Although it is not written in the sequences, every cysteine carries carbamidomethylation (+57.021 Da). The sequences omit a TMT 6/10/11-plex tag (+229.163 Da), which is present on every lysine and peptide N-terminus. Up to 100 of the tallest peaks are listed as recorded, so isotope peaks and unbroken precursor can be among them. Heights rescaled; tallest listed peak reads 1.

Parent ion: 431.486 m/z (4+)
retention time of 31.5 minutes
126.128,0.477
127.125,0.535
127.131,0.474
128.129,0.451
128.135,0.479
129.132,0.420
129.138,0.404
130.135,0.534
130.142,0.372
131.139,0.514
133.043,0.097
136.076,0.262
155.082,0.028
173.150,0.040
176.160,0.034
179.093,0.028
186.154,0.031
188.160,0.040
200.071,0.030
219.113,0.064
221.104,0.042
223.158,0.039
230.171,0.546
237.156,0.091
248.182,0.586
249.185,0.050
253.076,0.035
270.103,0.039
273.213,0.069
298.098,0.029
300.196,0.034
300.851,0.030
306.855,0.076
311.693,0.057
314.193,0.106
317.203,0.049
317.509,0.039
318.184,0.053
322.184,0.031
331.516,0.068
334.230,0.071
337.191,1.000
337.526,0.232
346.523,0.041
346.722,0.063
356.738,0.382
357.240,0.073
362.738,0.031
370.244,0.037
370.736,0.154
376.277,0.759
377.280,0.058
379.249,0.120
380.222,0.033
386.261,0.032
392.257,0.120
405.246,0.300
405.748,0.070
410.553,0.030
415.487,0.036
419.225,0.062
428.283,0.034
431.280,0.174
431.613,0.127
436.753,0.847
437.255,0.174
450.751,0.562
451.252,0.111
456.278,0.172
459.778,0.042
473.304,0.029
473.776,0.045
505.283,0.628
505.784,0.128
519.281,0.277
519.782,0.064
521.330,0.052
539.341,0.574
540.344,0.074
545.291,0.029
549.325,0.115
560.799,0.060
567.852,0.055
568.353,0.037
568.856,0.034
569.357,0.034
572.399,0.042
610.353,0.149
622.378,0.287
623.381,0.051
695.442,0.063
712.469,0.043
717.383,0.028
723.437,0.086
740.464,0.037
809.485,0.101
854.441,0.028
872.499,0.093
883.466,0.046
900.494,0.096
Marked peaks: 376.277 y1; 539.341 y2; 317.203 b1; 473.304 b2; 237.156 b2²⁺; 314.193 b4²⁺; 740.464 b5; 370.736 b5²⁺; 900.494 b6; 450.751 b6²⁺; 519.281 b7²⁺; 346.523 b7³⁺; 521.330 y2-H2O; 622.378 y3-CH4SO; 456.278 b2-NH3; 610.353 b4-NH3; 723.437 b5-NH3; 883.466 b6-NH3; 712.469 a5; 872.499 a6; 415.487 precursor-CH4SO⁴⁺; 133.043 C(cam) immonium; 136.076 Y immonium; 230.171 whole tag; 126.128 tag reporter; 127.125 tag reporter; 127.131 tag reporter; 128.129 tag reporter; 128.135 tag reporter; 129.132 tag reporter; 129.138 tag reporter; 130.135 tag reporter; 130.142 tag reporter; 131.139 tag reporter; 377.280 y1 isotope; 451.252 b6²⁺ isotope; 519.782 b7²⁺ isotope; 540.344 y2 isotope; 623.381 y3-CH4SO isotope
Match: SRPGLCHM(ox)YK
P(correct): 0.99
Calculated monoisotopic mass: 1721.9111 Da; Bonds covered: 8 of 9; Protein: Isoform 4 of Myelin basic protein (Mbp, P04370-4); Position in protein: 74-83; Measured neutral mass: 1721.915 Da

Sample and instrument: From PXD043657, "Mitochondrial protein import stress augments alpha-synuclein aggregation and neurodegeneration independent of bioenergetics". The sample was taken from Mus musculus. Sample details: material: spinal cord, Triton X-100 insoluble fraction; extract: 0.5% Triton X-100 insoluble fraction. The digesting enzyme was trypsin. MS used: Orbitrap Fusion Lumos.